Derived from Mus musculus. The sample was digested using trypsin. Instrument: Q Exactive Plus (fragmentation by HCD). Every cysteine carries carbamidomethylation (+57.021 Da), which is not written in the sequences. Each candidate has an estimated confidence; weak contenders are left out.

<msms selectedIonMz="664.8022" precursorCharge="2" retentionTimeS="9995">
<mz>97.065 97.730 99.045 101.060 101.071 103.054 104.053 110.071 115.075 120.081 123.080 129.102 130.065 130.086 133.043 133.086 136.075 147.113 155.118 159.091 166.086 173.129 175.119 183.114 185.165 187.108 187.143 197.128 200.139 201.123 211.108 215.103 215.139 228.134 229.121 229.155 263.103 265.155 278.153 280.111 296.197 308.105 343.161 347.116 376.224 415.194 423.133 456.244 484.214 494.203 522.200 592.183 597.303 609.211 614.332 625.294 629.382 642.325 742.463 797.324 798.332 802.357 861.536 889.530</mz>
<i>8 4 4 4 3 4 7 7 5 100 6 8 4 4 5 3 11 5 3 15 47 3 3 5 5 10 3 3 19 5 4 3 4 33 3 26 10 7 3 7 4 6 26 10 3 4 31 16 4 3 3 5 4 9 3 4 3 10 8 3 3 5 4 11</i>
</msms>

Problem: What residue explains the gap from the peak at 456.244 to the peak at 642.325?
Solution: Peak-to-peak difference 186.081; matches tryptophan (W), residue mass 186.079.

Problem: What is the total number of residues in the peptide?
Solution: 10 residues in total.

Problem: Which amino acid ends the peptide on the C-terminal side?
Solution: Phenylalanine, symbol F.

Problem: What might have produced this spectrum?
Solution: NLDLWCFDVF
Certainty: confident
Could also be: none

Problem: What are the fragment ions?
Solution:
120.08	immonium F
133.04	immonium C(cam)
159.09	immonium W
166.09	y1+
187.11	internal-DV-CO
200.14	a2+
211.11	b2-NH3+
215.10	internal-DV
228.13	b2+
263.10	internal-FD
265.16	y2+
280.11	internal-CF-CO
308.11	internal-CF
343.16	b3+
347.12	internal-WC
415.19	internal-DLW
423.13	internal-CFD
456.24	b4+
522.20	internal-CFDV
609.21	internal-WCFD
614.33	a5+
625.29	b5-NH3+
642.33	b5+
802.36	b6+

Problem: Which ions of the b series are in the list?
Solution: b2, b3, b4, b5 and b6.

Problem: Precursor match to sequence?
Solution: The error is -0.6 ppm, given a calculated m/z of 664.8026.

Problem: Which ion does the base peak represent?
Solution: Ion: immonium F. m/z: 120.081. Corresponds to the immonium ion of phenylalanine.

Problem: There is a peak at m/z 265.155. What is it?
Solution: Ion y2+ is the peak at m/z 265.155: the last 2 residues (VF), charge 1+.